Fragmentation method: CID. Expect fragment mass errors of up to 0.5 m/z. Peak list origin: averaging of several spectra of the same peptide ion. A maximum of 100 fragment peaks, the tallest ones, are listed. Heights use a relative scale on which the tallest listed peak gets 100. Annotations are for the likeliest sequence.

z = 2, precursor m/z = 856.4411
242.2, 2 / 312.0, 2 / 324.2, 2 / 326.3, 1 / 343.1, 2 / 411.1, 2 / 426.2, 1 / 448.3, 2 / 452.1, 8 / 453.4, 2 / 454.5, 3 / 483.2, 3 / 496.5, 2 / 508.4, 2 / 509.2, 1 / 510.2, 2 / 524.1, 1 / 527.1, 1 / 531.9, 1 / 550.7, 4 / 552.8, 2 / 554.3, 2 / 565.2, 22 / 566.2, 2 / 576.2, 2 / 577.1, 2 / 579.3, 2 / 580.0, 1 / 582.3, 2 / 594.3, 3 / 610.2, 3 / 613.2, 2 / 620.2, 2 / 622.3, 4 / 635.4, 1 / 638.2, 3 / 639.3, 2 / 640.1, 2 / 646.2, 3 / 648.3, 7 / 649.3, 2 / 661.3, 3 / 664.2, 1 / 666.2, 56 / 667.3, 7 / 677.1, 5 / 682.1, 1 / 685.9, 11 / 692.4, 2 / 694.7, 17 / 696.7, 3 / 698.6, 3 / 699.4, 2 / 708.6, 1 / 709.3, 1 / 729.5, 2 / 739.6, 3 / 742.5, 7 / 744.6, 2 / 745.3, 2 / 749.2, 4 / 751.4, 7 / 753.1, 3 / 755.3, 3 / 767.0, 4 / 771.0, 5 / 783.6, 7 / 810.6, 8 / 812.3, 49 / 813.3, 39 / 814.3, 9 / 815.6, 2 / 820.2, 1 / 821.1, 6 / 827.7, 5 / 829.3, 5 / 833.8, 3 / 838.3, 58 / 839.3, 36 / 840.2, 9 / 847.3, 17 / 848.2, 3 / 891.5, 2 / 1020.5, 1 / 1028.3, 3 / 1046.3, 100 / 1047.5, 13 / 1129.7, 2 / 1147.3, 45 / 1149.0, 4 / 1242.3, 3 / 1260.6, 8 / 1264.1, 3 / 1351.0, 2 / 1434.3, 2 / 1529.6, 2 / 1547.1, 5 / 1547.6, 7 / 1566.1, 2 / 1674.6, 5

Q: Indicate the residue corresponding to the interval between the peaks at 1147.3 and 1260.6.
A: The separation is 113.3, consistent with leucine or isoleucine (L/I) at residue mass 113.1.

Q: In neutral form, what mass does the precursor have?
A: (m/z − 1.00728) × 2 = 1710.868 Da.

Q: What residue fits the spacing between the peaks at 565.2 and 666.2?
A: For a gap of 101.0, the match is threonine (T), with residue mass 101.0.

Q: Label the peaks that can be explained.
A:
577.1 y5
1046.3 y9
1147.3 y10 +T
1260.6 y11 +L
694.7 y12^2 +Q
751.4 y13^2 +I
452.1 b4
565.2 b5 +L
666.2 b6 +T
1028.3 y9-H2O
685.9 y12-H2O^2
648.3 b6-H2O
1547.6 b14-H2O
638.2 a6
847.3 precursor-H2O^2
566.2 b5 M+1
667.3 b6 M+1
1047.5 y9 M+1

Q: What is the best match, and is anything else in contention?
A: Q[Gln->pyro-Glu]VIQLTPQEDESTLK
How sure: 0.99

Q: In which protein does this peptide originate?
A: Ecotin (eco, P23827), residues 43 to 57.

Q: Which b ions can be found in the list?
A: b4, b5 and b6.

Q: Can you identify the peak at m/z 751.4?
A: Peak at m/z 751.4, assigned y13^2: the last 13 residues (IQLTPQEDESTLK), charge 2+.